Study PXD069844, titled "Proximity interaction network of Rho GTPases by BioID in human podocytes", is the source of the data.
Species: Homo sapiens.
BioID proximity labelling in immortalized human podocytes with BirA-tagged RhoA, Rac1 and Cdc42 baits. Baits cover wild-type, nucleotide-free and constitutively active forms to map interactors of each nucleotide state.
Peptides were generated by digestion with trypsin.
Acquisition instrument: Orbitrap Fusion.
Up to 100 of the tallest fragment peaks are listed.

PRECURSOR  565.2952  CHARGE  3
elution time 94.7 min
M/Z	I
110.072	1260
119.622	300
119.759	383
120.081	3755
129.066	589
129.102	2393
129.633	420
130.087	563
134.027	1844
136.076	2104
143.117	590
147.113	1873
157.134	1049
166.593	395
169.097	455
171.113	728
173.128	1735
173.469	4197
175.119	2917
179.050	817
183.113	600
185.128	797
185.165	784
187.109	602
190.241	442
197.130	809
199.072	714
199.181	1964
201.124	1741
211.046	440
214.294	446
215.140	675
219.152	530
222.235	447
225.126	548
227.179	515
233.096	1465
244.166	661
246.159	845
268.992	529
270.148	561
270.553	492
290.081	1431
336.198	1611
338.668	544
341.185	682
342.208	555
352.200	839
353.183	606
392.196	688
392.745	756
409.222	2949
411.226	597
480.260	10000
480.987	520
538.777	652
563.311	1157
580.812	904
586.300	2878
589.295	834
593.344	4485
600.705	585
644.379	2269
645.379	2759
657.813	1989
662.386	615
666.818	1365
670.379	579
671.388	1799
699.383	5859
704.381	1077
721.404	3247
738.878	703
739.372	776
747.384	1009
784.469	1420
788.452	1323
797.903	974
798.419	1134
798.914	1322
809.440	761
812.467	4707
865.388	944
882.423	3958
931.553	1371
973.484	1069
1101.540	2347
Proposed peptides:
1. VTNRDIIC[Carboxymethyl]QIAYAR | secure
Chemical formula: C72H120N22O23S
Source protein: Large ribosomal subunit protein uL18 (RPL5, P46777)
Position in protein: 55-68
Measured neutral mass: 1692.864 Da
Stretches of unproven order: N3-D5
Fragment annotation:
y(1) 175.119
y(2) 246.159
y(3) 409.222
y(4) 480.260
y(5) 593.344
y(6) 721.404
y(7) 882.423
y(12)^2 747.384
y(13)^2 797.903
b(2) 201.124
b(5) 586.300
b(6) 699.383
b(7) 812.467
b(8) 973.484
b(9) 1101.540
y(3)-NH3 392.196
y(6)-NH3 704.381
y(7)-NH3 865.388
y(12)-NH3^2 738.878
b(2)-H2O 183.113
b(6)-H2O^2 341.185
a(2) 173.128
a(6) 671.388
a(7) 784.469
int IA-CO 157.134
int IA 185.128
int II-CO 199.181
int II 227.179
int C[Carboxymethyl]Q 290.081
Imm-Y 136.076